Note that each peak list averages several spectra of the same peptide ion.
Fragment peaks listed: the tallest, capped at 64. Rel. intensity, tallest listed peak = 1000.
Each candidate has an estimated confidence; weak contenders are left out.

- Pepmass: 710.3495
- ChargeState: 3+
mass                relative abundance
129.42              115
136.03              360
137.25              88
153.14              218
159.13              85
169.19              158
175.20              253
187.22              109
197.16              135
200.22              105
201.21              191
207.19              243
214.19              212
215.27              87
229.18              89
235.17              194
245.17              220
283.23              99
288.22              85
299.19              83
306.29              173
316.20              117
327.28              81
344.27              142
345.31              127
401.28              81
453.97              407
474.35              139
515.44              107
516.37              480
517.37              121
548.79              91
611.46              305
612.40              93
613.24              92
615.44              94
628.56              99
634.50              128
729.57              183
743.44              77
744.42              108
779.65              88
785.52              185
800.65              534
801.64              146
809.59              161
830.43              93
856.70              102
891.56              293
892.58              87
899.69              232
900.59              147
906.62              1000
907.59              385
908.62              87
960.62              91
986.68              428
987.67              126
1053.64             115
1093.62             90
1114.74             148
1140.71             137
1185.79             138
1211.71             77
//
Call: PMPMVGM[Oxidation]GTASFPVVHEAVR (about even); or PMPM[Oxidation]VGMGTASFPVVHEAVR (less likely); or PM[Oxidation]PMVGMGTASFPVVHEAVR (less likely)
Same sequence; the site is what is uncertain.
Peak labels (best match): 175.20 (y1), 474.35 (y4), 611.46 (y5), 306.29 (y5^2+), 809.59 (y7), 906.62 (y8), 453.97 (y8^2+), 1053.64 (y9), 1140.71 (y10), 1211.71 (y11), 229.18 (b2), 327.28 (y3-H2O), 743.44 (b7-NH3), 201.21 (a2), 907.59 (y8 isotope)

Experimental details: Origin (species): Zea mays. The data were collected using HCD fragmentation. Fragment tolerance: 0.5 m/z.